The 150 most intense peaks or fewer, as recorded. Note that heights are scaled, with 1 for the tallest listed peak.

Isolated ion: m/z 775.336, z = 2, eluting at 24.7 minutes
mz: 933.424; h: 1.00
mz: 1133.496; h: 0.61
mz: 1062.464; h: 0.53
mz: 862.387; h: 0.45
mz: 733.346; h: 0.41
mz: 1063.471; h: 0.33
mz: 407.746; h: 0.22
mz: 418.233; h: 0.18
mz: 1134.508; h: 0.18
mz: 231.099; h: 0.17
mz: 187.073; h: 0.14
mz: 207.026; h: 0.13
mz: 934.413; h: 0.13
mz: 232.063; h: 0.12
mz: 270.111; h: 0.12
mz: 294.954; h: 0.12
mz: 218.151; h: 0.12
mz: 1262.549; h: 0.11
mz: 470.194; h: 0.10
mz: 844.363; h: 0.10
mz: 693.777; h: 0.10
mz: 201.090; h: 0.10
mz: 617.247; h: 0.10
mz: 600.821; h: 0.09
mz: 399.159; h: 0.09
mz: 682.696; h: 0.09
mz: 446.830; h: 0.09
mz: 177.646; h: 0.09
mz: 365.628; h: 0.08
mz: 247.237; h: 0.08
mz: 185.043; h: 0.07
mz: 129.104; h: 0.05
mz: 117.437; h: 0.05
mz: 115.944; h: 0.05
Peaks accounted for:
129.104,y1-H2O+
187.073,b2+
201.090,int(EA)
218.151,y2+
231.099,int(ET)
270.111,b3-H2O+
399.159,b4-H2O+
418.233,y4+
470.194,b5-H2O+
617.247,b6+
733.346,y7+
862.387,y8+
933.424,y9+
1062.464,y10+
1063.471,y10+ isotope
1133.496,y11+
1134.508,y11+ isotope
1262.549,y12+
Candidates:
#1 GETEAEAEGEEAEAK, 0.99
Modified residues: none; Molecular formula: C61H96N16O31; Matched intensity: 75%; Cleavages seen: 9 of 14; Species: Homo sapiens; Observed mass: 1548.657 Da

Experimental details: Species sampled: Homo sapiens. Peptides were fragmented with HCD.